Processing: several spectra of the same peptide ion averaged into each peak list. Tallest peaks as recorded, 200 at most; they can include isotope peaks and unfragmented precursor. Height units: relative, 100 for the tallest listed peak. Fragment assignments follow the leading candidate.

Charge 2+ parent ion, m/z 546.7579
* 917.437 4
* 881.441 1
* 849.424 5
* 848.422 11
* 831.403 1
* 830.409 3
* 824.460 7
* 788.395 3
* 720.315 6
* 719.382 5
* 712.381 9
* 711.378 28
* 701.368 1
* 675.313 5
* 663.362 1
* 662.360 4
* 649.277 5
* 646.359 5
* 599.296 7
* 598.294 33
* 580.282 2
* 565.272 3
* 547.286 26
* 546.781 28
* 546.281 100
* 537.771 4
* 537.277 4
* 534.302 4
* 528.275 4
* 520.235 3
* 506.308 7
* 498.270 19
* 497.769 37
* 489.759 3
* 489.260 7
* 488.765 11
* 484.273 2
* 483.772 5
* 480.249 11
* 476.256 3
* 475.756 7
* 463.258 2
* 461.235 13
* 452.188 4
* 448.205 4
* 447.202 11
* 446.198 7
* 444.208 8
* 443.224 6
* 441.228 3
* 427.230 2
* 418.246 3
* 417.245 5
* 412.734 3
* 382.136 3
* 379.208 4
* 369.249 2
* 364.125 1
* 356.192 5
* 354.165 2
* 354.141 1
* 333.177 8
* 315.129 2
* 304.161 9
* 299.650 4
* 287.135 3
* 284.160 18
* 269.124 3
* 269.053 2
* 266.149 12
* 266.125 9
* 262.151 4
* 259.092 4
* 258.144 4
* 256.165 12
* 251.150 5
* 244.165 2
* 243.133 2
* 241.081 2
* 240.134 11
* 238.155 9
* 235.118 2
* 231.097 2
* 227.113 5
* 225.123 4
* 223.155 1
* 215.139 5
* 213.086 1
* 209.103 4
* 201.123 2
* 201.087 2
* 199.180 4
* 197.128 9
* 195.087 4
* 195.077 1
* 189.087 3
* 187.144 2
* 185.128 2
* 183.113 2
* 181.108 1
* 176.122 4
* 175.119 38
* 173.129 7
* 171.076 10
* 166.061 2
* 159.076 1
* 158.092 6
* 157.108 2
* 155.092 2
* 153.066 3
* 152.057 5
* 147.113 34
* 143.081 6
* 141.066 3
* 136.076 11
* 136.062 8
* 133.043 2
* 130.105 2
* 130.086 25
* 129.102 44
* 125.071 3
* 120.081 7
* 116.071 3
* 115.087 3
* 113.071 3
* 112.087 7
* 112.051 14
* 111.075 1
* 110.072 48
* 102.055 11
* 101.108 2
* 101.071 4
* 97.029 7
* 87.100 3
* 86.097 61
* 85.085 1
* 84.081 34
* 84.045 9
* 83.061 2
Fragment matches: y1 (147.113); y3 (333.177); y4 (461.235); y5 (598.294); y5++ (299.650); y6 (711.378); y6++ (356.192); y7 (824.460); y7++ (412.734); y8++ (463.258); b2 (269.053); b3 (382.136); y1-H2O (129.102); y1-NH3 (130.086); y2-H2O (258.144); y4-H2O (443.224); y4-NH3 (444.208); y5-H2O (580.282); b2-H3PO4 (171.076); b3-H3PO4 (284.160); b3-H2O (364.125); b5-H3PO4 (534.302); b6-H3PO4 (662.360); b7-H3PO4 (719.382); b8-H3PO4 (848.422); a3 (354.141); precursor-H3PO4++ (497.769); internal-TL-CO (187.144); internal-TL-H2O (197.128); internal-TL (215.139); internal-IH-CO (223.155); internal-IH (251.150); internal-HQ (266.125); internal-QGE (315.129); internal-IHQ (379.208); internal-HQGE (452.188); immonium E-H2O (84.045); immonium K-NH3 (84.081); immonium L/I (86.097); immonium Q (101.071); immonium K (101.108); immonium E (102.055); immonium H (110.072); immonium K-NH3 13C (85.085); immonium L/I 13C (87.100); immonium H 13C (111.075); y1-H2O 13C (130.105); precursor-H3PO4++ 13C (498.270); y5 13C (599.296); b6-H3PO4 13C (663.362); y6 13C (712.381); b8-H3PO4 13C (849.424)
Putative IDs:
  S(+79.97)TLIHQGEK	85%
  ST(+79.97)LIHQGEK	15%
Localization is not certain.
PTMs: phosphorylation on S1
Bonds covered: 7 of 8

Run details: The biological material was derived from Escherichia coli. Ions fragmented via HCD.